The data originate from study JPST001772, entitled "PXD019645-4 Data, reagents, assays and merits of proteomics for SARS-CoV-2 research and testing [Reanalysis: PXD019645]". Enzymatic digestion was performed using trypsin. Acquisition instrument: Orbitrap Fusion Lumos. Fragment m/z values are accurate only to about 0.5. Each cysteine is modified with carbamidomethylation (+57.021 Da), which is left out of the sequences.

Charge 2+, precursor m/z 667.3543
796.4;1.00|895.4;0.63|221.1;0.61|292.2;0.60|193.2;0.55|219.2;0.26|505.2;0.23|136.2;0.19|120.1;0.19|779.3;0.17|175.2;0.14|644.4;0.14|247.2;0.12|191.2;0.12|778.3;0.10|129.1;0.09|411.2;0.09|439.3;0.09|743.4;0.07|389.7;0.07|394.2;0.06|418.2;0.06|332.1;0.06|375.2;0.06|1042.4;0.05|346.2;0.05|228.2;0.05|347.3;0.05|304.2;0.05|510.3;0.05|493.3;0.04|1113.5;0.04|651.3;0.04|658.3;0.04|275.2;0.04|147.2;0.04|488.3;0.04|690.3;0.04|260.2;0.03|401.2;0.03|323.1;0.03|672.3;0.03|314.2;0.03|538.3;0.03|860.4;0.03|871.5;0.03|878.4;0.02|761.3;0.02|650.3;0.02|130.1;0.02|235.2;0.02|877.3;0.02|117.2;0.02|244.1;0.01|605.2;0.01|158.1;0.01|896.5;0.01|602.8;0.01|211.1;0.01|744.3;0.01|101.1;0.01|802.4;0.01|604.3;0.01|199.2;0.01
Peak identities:
y1-H2O: 129.1
y1: 147.2
y2: 260.2
a3: 304.2
b3-H2O: 314.2
b3: 332.1
y6: 644.4
precursor-H2O 2+: 658.3
b6-H2O: 672.3
b6: 690.3
y7: 743.4
y7 isotope: 744.3
a8: 860.4
Peptide: ESDMKVPTVSLK (confidence 90%)
Molecular formula: C57H100N14O20S
Precursor mass error: -1.4 ppm
Explained intensity: 10%
Precursor neutral mass: 1332.694 Da
Order not shown by the fragments: E1-D3, M4-K5, P7-S10